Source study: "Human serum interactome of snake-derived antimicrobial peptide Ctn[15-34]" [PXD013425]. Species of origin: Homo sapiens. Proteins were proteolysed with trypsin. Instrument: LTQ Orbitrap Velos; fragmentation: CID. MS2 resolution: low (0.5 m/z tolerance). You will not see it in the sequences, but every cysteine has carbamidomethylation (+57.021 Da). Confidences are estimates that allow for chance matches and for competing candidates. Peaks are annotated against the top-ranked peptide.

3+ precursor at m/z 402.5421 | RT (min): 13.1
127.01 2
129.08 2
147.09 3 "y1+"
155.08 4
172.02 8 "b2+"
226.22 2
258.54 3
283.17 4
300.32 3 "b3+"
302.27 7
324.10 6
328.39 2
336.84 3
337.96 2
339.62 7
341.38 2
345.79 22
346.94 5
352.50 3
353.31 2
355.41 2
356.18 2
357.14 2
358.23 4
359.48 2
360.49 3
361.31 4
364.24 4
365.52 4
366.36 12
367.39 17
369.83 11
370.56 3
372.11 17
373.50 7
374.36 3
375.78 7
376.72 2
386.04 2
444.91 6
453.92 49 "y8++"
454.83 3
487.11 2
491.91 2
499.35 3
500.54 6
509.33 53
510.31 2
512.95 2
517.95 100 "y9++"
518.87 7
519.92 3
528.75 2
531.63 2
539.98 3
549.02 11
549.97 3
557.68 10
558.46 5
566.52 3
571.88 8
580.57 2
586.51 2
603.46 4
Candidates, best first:
  GNQDTSSQLKK, probability 0.99
PTMs: none
Precursor error: -0.3 ppm
Explained intensity: 33%
Protein's organism: Homo sapiens
Specificity: one end was not made by the enzyme
Order taken from the database: G1-N2, D4-K10